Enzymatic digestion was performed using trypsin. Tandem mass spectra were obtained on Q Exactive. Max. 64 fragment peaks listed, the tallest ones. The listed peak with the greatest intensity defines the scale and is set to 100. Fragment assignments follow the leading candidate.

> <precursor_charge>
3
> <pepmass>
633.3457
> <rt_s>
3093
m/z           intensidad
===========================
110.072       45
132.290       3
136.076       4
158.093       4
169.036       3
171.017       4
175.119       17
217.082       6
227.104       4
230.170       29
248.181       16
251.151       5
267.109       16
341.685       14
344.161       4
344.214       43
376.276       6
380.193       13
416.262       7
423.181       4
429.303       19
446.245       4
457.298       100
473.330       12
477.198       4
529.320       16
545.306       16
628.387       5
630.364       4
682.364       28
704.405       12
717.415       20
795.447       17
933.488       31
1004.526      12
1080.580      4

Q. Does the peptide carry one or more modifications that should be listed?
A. Yes, record a TMT 6/10/11-plex tag on the N-terminus.

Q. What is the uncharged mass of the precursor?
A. (m/z − 1.00728) × 3 = 1897.015 Da.

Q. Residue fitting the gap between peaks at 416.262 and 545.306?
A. For a gap of 129.044, the match is glutamate (E), with residue mass 129.043.

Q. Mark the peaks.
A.
| m/z | ion |
|---|---|
| 175.119 | y1 +R |
| 416.262 | y3 +IQ |
| 545.306 | y4 +E |
| 682.364 | y5 +H |
| 341.685 | y5^2+ |
| 795.447 | y6 +I |
| 1080.580 | y9 +DAV |
| 344.214 | b1 +[+229.1629]-N |
| 457.298 | b2 +L |
| 717.415 | b4 +PY |
| 933.488 | b6 +TD |
| 1004.526 | b7 +A |
| 158.093 | y1-NH3 |
| 429.303 | a2 |
| 217.082 | int(TD) |
| 251.151 | int(IH) |
| 267.109 | int(HE) |
| 380.193 | int(IHE) |
| 477.198 | int(PYTD) |
| 110.072 | imm H |
| 136.076 | imm Y |
| 230.170 | tag ion |

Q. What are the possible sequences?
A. [+229.1629]-NLPYTDAVIHEIQR (prob. 99%)

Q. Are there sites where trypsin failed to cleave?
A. No missed sites.

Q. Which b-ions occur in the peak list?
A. b1, b2, b4, b6 and b7.

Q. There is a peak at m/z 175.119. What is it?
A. The signal at m/z 175.119 corresponds to y1, namely the last residue (R), charge 1+.

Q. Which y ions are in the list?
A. y1, y3, y4, y5, y6 and y9.